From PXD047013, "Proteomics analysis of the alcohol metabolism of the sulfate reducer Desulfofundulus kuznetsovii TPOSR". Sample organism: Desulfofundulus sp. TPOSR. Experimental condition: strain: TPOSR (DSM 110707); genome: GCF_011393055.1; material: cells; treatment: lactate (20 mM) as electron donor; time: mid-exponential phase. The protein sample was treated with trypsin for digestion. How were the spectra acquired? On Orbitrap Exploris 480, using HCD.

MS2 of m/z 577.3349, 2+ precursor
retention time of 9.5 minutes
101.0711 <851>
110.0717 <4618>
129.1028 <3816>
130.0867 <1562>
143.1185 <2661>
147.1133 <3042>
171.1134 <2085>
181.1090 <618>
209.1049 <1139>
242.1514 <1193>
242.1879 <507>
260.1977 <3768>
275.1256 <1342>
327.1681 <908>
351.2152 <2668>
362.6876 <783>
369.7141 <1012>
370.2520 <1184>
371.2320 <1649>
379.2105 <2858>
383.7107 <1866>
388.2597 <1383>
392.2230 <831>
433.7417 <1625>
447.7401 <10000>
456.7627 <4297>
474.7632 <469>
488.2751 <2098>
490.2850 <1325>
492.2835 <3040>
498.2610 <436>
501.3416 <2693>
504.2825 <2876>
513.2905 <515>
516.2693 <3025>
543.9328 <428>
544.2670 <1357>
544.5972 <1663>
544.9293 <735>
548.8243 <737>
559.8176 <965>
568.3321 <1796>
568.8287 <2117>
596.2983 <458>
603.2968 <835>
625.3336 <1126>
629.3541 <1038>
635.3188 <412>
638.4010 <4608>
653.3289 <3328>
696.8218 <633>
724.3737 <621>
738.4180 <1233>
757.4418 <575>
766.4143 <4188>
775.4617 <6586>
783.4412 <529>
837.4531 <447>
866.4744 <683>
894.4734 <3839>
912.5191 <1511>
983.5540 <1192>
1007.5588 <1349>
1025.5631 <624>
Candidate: GLAHHHLQLK
Confidence: 99%
PTMs: none; Formula: C52H84N18O12; Calculated mass: 1152.6516 Da; Intensity explained: 85%; Cleavages seen: 9 of 9; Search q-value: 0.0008; Measured neutral mass: 1152.655 Da; Order not shown by the fragments: none
Peaks accounted for: y1 +K (147.11) | y2 +L (260.20) | y3 +Q (388.26) | y4 +L (501.34) | y5 +H (638.40) | y6 +H (775.46) | y7 +H (912.52) | y7(2+) (456.76) | y8 +A (983.55) | y8(2+) (492.28) | y9(2+) +L (548.82) | b2 +GL (171.11) | b3 +A (242.15) | b4 +H (379.21) | b5 +H (516.27) | b6 +H (653.33) | b6(2+) (327.17) | b7 +L (766.41) | b7(2+) (383.71) | b8 +Q (894.47) | b8(2+) (447.74) | b9 +L (1007.56) | b9(2+) (504.28) | y1-H2O (129.10) | y1-NH3 (130.09) | y2-H2O (242.19) | y3-NH3 (371.23) | b5-H2O (498.26) | b6-H2O (635.32) | a2 (143.12) | a4 (351.22) | a5 (488.28) | a6 (625.33) | a7 (738.42) | a8 (866.47) | precursor-H2O(2+) (568.33) | int(AH-CO) (181.11) | int(AH) (209.10) | int(HH) (275.13) | Q immonium (101.07) | H immonium (110.07) | precursor-H2O(2+)+i (568.83)